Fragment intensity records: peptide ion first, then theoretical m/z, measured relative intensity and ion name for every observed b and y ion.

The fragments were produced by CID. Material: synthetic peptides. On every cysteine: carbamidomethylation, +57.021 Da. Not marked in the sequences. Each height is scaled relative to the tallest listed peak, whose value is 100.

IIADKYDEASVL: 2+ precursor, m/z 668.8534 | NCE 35
#1 ion at 227.175, 12 [b2]
#2 ion at 231.170, 12 [y2]
#3 ion at 298.213, 4 [b3]
#4 ion at 318.202, 12 [y3]
#5 ion at 389.239, 4 [y4]
#6 ion at 413.239, 4 [b4]
#7 ion at 510.256, 4 [b9++]
#8 ion at 518.282, 8 [y5]
#9 ion at 541.334, 21 [b5]
#10 ion at 553.772, 58 [b10++]
#11 ion at 603.306, 100 [b11++]
#12 ion at 612.311, 12 [y11++]
#13 ion at 633.309, 8 [y6]
#14 ion at 704.398, 8 [b6]
#15 ion at 796.372, 8 [y7]
#16 ion at 819.425, 12 [b7]
#17 ion at 948.467, 17 [b8]
#18 ion at 1019.504, 38 [b9]
#19 ion at 1039.494, 12 [y9]
#20 ion at 1106.536, 58 [b10]
#21 ion at 1110.531, 71 [y10]
#22 ion at 1205.605, 8 [b11]

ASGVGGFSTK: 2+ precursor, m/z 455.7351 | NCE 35
#1 ion at 159.076, 9 [b2]
#2 ion at 216.098, 5 [b3]
#3 ion at 248.160, 2 [y2]
#4 ion at 270.145, 2 [y5++]
#5 ion at 315.166, 34 [b4]
#6 ion at 335.193, 5 [y3]
#7 ion at 372.188, 7 [b5]
#8 ion at 376.701, 12 [y8++]
#9 ion at 420.217, 12 [y9++]
#10 ion at 429.209, 3 [b6]
#11 ion at 482.261, 2 [y4]
#12 ion at 539.282, 15 [y5]
#13 ion at 576.278, 2 [b7]
#14 ion at 596.304, 100 [y6]
#15 ion at 663.310, 1 [b8]
#16 ion at 695.372, 6 [y7]
#17 ion at 752.394, 41 [y8]
#18 ion at 764.357, 1 [b9]
#19 ion at 839.426, 2 [y9]

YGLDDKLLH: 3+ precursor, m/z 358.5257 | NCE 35
#1 ion at 156.077, 5 [y1]
#2 ion at 221.092, 6 [b2]
#3 ion at 255.674, 5 [y4++]
#4 ion at 269.161, 3 [y2]
#5 ion at 313.187, 100 [y5++]
#6 ion at 334.176, 2 [b3]
#7 ion at 346.666, 1 [b6++]
#8 ion at 370.701, 3 [y6++]
#9 ion at 382.245, 6 [y3]
#10 ion at 427.243, 15 [y7++]
#11 ion at 449.203, 31 [b4]
#12 ion at 455.753, 77 [y8++]

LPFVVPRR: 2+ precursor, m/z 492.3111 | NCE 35
#1 ion at 175.119, 17 [y1]
#2 ion at 211.144, 6 [b2]
#3 ion at 264.174, 2 [y4++]
#4 ion at 313.708, 4 [y5++]
#5 ion at 358.213, 8 [b3]
#6 ion at 387.243, 24 [y6++]
#7 ion at 405.255, 3 [b7++]
#8 ion at 428.273, 36 [y3]
#9 ion at 435.769, 100 [y7++]
#10 ion at 457.281, 11 [b4]
#11 ion at 527.341, 16 [y4]
#12 ion at 556.349, 7 [b5]
#13 ion at 626.410, 13 [y5]
#14 ion at 773.478, 12 [y6]
#15 ion at 809.503, 11 [b7]
#16 ion at 870.531, 1 [y7]

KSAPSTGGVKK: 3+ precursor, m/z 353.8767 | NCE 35
#1 ion at 244.663, 12 [y5++]
#2 ion at 275.208, 62 [y2]
#3 ion at 315.166, 12 [b7++]
#4 ion at 338.703, 12 [y7++]
#5 ion at 387.229, 25 [y8++]
#6 ion at 422.748, 25 [y9++]
#7 ion at 431.298, 12 [y4]
#8 ion at 457.259, 12 [b10++]
#9 ion at 466.264, 100 [y10++]
#10 ion at 471.256, 12 [b5]
#11 ion at 488.319, 25 [y5]

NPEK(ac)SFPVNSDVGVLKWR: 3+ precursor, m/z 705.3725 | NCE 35
#1 ion at 212.103, 2 [b2]
#2 ion at 245.150, 2 [y3++]
#3 ion at 256.129, 1 [b4++]
#4 ion at 299.645, 3 [b5++]
#5 ion at 301.692, 2 [y4++]
#6 ion at 341.146, 6 [b3]
#7 ion at 351.227, 3 [y5++]
#8 ion at 361.198, 7 [y2]
#9 ion at 373.179, 1 [b6++]
#10 ion at 379.737, 3 [y6++]
#11 ion at 429.271, 19 [y7++]
#12 ion at 471.240, 2 [b8++]
#13 ion at 486.785, 3 [y8++]
#14 ion at 489.293, 6 [y3]
#15 ion at 511.251, 11 [b4]
#16 ion at 528.261, 3 [b9++]
#17 ion at 530.301, 6 [y9++]
#18 ion at 571.777, 5 [b10++]
#19 ion at 587.322, 10 [y10++]
#20 ion at 598.283, 15 [b5]
#21 ion at 602.377, 12 [y4]
#22 ion at 629.291, 21 [b11++]
#23 ion at 636.857, 4 [y11++]
#24 ion at 678.825, 13 [b12++]
#25 ion at 685.383, 100 [y12++]
#26 ion at 745.352, 8 [b6]
#27 ion at 756.870, 4 [b14++]
#28 ion at 758.467, 41 [y6]
#29 ion at 802.433, 79 [y14++]
#30 ion at 813.412, 2 [b15++]
#31 ion at 842.404, 6 [b7]
#32 ion at 857.536, 10 [y7]
#33 ion at 877.460, 4 [b16++]
#34 ion at 887.486, 72 [y15++]
#35 ion at 941.473, 5 [b8]
#36 ion at 952.007, 16 [y16++]
#37 ion at 970.499, 8 [b17++]
#38 ion at 972.562, 4 [y8]
#39 ion at 1000.534, 5 [y17++]
#40 ion at 1055.516, 2 [b9]
#41 ion at 1059.595, 2 [y9]
#42 ion at 1173.637, 1 [y10]
#43 ion at 1257.575, 3 [b11]
#44 ion at 1369.759, 1 [y12]

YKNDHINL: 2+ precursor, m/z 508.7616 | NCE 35
#1 ion at 246.145, 28 [y2]
#2 ion at 292.166, 21 [b2]
#3 ion at 359.229, 10 [y3]
#4 ion at 363.182, 1 [y6++]
#5 ion at 386.193, 11 [b6++]
#6 ion at 406.208, 6 [b3]
#7 ion at 427.230, 14 [y7++]
#8 ion at 443.214, 100 [b7++]
#9 ion at 496.288, 17 [y4]
#10 ion at 521.235, 10 [b4]
#11 ion at 611.315, 6 [y5]
#12 ion at 658.294, 30 [b5]
#13 ion at 725.358, 63 [y6]
#14 ion at 771.378, 75 [b6]
#15 ion at 853.453, 6 [y7]
#16 ion at 885.421, 5 [b7]

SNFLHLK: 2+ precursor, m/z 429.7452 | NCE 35
#1 ion at 147.113, 10 [y1]
#2 ion at 202.082, 40 [b2]
#3 ion at 255.674, 1 [y4++]
#4 ion at 260.197, 20 [y2]
#5 ion at 300.150, 3 [b5++]
#6 ion at 329.208, 9 [y5++]
#7 ion at 349.151, 20 [b3]
#8 ion at 356.692, 6 [b6++]
#9 ion at 386.229, 23 [y6++]
#10 ion at 397.256, 27 [y3]
#11 ion at 462.235, 3 [b4]
#12 ion at 510.340, 49 [y4]
#13 ion at 599.294, 17 [b5]
#14 ion at 657.408, 100 [y5]
#15 ion at 712.378, 18 [b6]
#16 ion at 771.451, 2 [y6]

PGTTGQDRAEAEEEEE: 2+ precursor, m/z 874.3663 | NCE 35
#1 ion at 406.146, 7 [y3]
#2 ion at 407.196, 14 [b8++]
#3 ion at 535.188, 8 [y4]
#4 ion at 542.257, 3 [b6]
#5 ion at 546.228, 12 [y9++]
#6 ion at 607.276, 14 [b12++]
#7 ion at 657.284, 6 [b7]
#8 ion at 664.231, 15 [y5]
#9 ion at 667.771, 5 [y11++]
#10 ion at 671.797, 32 [b13++]
#11 ion at 735.268, 25 [y6]
#12 ion at 736.318, 21 [b14++]
#13 ion at 797.329, 7 [y14++]
#14 ion at 800.840, 100 [b15++]
#15 ion at 813.385, 10 [b8]
#16 ion at 825.840, 10 [y15++]
#17 ion at 864.310, 3 [y7]
#18 ion at 884.422, 9 [b9]
#19 ion at 935.348, 10 [y8]
#20 ion at 1013.465, 47 [b10]
#21 ion at 1084.502, 35 [b11]
#22 ion at 1091.449, 11 [y9]
#23 ion at 1213.544, 18 [b12]
#24 ion at 1342.587, 11 [b13]
#25 ion at 1471.630, 13 [b14]

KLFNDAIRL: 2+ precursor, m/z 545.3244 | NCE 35
#1 ion at 242.186, 7 [b2]
#2 ion at 288.203, 9 [y2]
#3 ion at 345.184, 1 [b6++]
#4 ion at 389.255, 4 [b3]
#5 ion at 401.287, 7 [y3]
#6 ion at 424.735, 1 [y7++]
#7 ion at 472.324, 42 [y4]
#8 ion at 479.777, 36 [b8++]
#9 ion at 481.277, 3 [y8++]
#10 ion at 503.298, 1 [b4]
#11 ion at 587.351, 13 [y5]
#12 ion at 618.325, 20 [b5]
#13 ion at 689.362, 3 [b6]
#14 ion at 701.394, 26 [y6]
#15 ion at 802.446, 8 [b7]
#16 ion at 848.462, 100 [y7]
#17 ion at 961.547, 62 [y8]

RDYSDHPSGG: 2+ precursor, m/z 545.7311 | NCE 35
#1 ion at 220.093, 4 [y3]
#2 ion at 272.135, 2 [b2]
#3 ion at 317.146, 45 [y4]
#4 ion at 387.662, 12 [b6++]
#5 ion at 436.188, 11 [b7++]
#6 ion at 454.204, 3 [y5]
#7 ion at 479.704, 27 [b8++]
#8 ion at 508.215, 10 [b9++]
#9 ion at 522.231, 1 [b4]
#10 ion at 637.258, 29 [b5]
#11 ion at 774.317, 100 [b6]
#12 ion at 819.327, 2 [y8]

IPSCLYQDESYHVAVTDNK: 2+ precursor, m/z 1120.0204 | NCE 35
#1 ion at 376.183, 10 [y3]
#2 ion at 458.207, 14 [b4]
#3 ion at 477.230, 54 [y4]
#4 ion at 523.767, 4 [y9++]
#5 ion at 567.283, 3 [y10++]
#6 ion at 571.291, 10 [b5]
#7 ion at 576.299, 32 [y5]
#8 ion at 631.804, 6 [y11++]
#9 ion at 647.336, 100 [y6]
#10 ion at 734.354, 16 [b6]
#11 ion at 746.404, 22 [y7]
#12 ion at 747.322, 25 [b12++]
#13 ion at 796.856, 4 [b13++]
#14 ion at 832.375, 14 [b14++]
#15 ion at 834.879, 7 [y14++]
#16 ion at 862.413, 20 [b7]
#17 ion at 881.909, 17 [b15++]
#18 ion at 883.463, 45 [y8]
#19 ion at 891.421, 12 [y15++]
#20 ion at 932.433, 7 [b16++]
#21 ion at 971.436, 48 [y16++]
#22 ion at 977.440, 59 [b8]
#23 ion at 989.946, 29 [b17++]
#24 ion at 1014.952, 39 [y17++]
#25 ion at 1046.526, 48 [y9]
#26 ion at 1063.478, 96 [y18++]
#27 ion at 1106.482, 13 [b9]
#28 ion at 1133.559, 22 [y10]
#29 ion at 1193.514, 4 [b10]
#30 ion at 1262.601, 67 [y11]
#31 ion at 1356.578, 12 [b11]
#32 ion at 1377.628, 49 [y12]
#33 ion at 1493.637, 33 [b12]
#34 ion at 1505.687, 23 [y13]
#35 ion at 1592.705, 75 [b13]
#36 ion at 1663.742, 29 [b14]
#37 ion at 1668.750, 30 [y14]
#38 ion at 1762.811, 78 [b15]
#39 ion at 1781.834, 10 [y15]
#40 ion at 1863.858, 3 [b16]
#41 ion at 1978.885, 41 [b17]